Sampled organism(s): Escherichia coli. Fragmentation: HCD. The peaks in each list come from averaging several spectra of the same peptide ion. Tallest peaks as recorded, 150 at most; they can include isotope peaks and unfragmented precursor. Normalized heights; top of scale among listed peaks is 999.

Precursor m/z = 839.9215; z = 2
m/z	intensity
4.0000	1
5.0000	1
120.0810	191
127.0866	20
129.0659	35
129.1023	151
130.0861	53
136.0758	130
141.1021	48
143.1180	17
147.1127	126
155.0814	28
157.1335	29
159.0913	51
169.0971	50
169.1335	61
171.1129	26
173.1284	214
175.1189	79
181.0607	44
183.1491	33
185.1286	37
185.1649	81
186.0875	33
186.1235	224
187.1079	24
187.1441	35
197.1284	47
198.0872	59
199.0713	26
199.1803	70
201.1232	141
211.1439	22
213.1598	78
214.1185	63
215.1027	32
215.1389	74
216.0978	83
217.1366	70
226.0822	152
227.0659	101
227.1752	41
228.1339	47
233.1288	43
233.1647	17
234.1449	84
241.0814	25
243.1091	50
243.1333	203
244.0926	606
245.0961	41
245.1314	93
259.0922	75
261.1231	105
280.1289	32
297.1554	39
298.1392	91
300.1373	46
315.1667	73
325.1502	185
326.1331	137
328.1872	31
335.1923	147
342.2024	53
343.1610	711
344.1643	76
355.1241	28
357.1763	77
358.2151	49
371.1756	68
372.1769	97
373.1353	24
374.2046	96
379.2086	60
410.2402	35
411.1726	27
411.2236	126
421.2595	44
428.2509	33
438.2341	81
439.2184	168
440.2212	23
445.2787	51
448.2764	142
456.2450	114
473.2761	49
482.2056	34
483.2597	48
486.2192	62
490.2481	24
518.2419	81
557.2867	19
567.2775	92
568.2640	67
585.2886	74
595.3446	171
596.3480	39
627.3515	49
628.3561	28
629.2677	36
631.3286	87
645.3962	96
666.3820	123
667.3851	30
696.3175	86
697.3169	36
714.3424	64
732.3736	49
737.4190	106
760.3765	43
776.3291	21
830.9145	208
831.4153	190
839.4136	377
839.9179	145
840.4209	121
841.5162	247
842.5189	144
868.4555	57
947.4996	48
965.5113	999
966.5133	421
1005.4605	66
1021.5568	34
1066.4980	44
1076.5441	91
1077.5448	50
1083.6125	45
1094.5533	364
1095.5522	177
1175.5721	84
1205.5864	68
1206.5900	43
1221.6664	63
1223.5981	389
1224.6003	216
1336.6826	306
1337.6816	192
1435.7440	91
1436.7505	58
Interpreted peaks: 147.11 y1; 234.14 y2; 335.19 y3; 448.28 y4; 595.34 y5; 666.38 y6; 737.42 y7; 868.46 y8; 965.51 y9; 483.26 y9++; 1094.55 y10; 1223.60 y11; 1336.68 y12; 1435.74 y13; 244.09 b2; 343.16 b3; 456.25 b4; 585.29 b5; 129.10 y1-H2O; 130.09 y1-NH3; 947.50 y9-H2O; 1076.54 y10-H2O; 1205.59 y11-H2O; 226.08 b2-H2O; 227.07 b2-NH3; 325.15 b3-H2O; 326.13 b3-NH3; 438.23 b4-H2O; 439.22 b4-NH3; 567.28 b5-H2O; 568.26 b5-NH3; 696.32 b6-H2O; 216.10 a2; 315.17 a3; 428.25 a4; 557.29 a5; 830.91 precursor-H2O++; 839.92 precursor++; 185.16 int. VL-CO; 187.11 int. DV-CO; 187.14 int. LT-CO; 197.13 int. LT-H2O; 213.16 int. VL; 215.10 int. DV; 215.14 int. LT; 241.08 int. EE-H2O; 243.13 int. LE; 259.09 int. EE; 300.14 int. PMA; 328.19 int. DVL; 342.20 int. VLE; 371.18 int. PMAA; 372.18 int. LEE; 518.24 int. PMAAF; 631.33 int. PMAAFL; 120.08 immonium F; 245.10 b2 isotope; 344.16 b3 isotope; 440.22 b4-NH3 isotope; 596.35 y5 isotope; 667.39 y6 isotope; 697.32 b6-H2O isotope; 831.42 precursor-H2O++ isotope; 840.42 precursor++ isotope; 966.51 y9 isotope; 1077.54 y10-H2O isotope; 1095.55 y10 isotope; 1206.59 y11-H2O isotope; 1224.60 y11 isotope; 1337.68 y12 isotope; 1436.75 y13 isotope
Hits:
1) QDVLEEPMAAFLTSK (0.99)
Mods: none; Intensity explained: 69%; Organism: Escherichia coli; Order taken from the database: Q1-D2